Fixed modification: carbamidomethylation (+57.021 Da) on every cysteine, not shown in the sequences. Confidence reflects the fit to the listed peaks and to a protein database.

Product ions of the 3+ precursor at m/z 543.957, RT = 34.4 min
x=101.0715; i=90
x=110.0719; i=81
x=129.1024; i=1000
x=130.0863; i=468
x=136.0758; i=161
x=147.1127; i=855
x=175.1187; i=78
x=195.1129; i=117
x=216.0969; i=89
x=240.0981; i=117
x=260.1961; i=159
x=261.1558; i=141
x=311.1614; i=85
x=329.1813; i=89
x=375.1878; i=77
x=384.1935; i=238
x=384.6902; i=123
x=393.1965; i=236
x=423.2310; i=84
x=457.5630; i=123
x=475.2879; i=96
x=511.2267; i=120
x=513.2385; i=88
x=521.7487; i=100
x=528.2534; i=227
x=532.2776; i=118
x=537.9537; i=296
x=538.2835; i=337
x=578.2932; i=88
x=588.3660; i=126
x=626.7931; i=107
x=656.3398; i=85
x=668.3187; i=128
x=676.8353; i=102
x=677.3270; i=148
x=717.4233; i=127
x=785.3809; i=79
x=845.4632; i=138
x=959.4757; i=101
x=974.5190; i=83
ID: QRNEKEQELNTLK
Estimated probability: 99%
Other candidates: none
PTMs: none
Cleavages seen: 8 of 12
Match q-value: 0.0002
Taxon: Mus musculus
Order not fixed by the main ion series: Q1-E4, N10-T11
Fragment ions:
- y1-H2O+, 129.10
- y1+, 147.11
- y1-NH3+, 130.09
- precursor-NH3+++, 538.28
- precursor-H2O+++, 537.95
- b6-H2O++, 384.19
- b6++, 393.20
- b4+, 528.25
- y2+, 260.20
- b11-NH3++, 677.33
- y7+, 845.46
- y6+, 717.42
- y5+, 588.37
- b6-NH3++, 384.69
- b4-NH3+, 511.23
- b10-NH3++, 626.79
- b11-H2O++, 676.84
- b8++, 521.75
- y4+, 475.29
- a1+, 101.07
- internal LNT, 329.18
- internal NT, 216.10
- b9++, 578.29
- b8-NH3++, 513.24
- b5+, 656.34
- y8+, 974.52
- b6+, 785.38

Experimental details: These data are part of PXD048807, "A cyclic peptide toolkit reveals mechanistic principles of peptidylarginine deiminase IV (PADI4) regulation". The sample is from Mus musculus. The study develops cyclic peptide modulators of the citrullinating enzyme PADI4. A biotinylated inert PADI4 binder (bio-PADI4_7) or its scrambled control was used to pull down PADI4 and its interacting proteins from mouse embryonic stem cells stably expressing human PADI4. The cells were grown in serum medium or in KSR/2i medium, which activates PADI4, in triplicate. Sample details: strain: E14 mouse embryonic stem cells; material: cell lysate; genotype: stable expression of human PADI4; extract: cyclic peptide pull-down. The proteins underwent trypsin digestion. Instrument: Q Exactive (fragmentation by HCD).